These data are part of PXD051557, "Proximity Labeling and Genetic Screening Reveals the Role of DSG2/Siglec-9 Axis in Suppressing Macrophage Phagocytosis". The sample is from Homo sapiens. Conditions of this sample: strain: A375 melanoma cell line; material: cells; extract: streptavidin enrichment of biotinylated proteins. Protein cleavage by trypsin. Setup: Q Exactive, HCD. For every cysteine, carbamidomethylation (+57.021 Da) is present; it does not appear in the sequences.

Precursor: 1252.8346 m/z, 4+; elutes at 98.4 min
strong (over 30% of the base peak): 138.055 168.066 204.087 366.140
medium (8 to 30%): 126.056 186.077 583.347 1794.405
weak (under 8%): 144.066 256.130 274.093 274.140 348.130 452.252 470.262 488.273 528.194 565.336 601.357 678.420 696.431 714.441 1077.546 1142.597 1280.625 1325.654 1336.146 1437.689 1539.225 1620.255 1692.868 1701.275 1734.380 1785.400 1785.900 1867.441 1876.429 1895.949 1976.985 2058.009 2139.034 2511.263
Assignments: no assignments
Peptide: unidentified